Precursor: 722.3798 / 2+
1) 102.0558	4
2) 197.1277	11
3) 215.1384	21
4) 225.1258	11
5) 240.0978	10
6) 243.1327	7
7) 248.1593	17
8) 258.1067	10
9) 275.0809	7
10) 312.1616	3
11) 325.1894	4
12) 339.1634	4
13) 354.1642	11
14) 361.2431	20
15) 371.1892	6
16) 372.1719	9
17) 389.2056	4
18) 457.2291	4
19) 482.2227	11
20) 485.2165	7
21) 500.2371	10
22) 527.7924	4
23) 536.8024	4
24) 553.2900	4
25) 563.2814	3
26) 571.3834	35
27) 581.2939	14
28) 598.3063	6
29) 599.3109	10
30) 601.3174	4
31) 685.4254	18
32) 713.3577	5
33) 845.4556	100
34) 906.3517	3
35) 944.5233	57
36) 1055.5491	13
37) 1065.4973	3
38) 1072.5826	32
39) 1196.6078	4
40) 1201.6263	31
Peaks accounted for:
* 102.0558 = a1
* 215.1384 = a2
* 225.1258 = b2-H2O
* 240.0978 = internal-EQ-H2O
* 243.1327 = b2
* 248.1593 = y2
* 258.1067 = internal-EQ
* 275.0809 = internal-C[Carbamidomethyl]N
* 325.1894 = internal-NPI
* 354.1642 = b3-H2O
* 361.2431 = y3
* 372.1719 = b3
* 482.2227 = b4-H2O
* 485.2165 = internal-C[Carbamidomethyl]NPI
* 500.2371 = b4
* 527.7924 = y9-H2O++
* 536.8024 = y9++
* 571.3834 = y5
* 581.2939 = b5-H2O
* 599.3109 = b5
* 601.3174 = y10++
* 685.4254 = y6
* 845.4556 = y7
* 944.5233 = y8
* 1055.5491 = y9-NH3
* 1065.4973 = b9-H2O
* 1072.5826 = y9
* 1196.6078 = b10
* 1201.6263 = y10
Call: ELEQVC[Carbamidomethyl]NPIITK (confident)
PTMs: carbamidomethylation on C6 | Elemental formula: C62H106N16O21S | Matched intensity: 90% | Backbone bonds with an ion: 8 of 11 | Protein's organism: Sus scrofa | Neutral mass: 1442.745 Da | Order not fixed by the main ion series: E1-L2, P8-I9, T11-K12

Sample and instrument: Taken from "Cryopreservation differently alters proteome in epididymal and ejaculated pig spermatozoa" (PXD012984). Sample species: Sus scrofa domesticus. Conditions of this sample: material: spermatozoa. For digestion, trypsin was used. The mass spectrometer used for acquisition was TripleTOF 5600.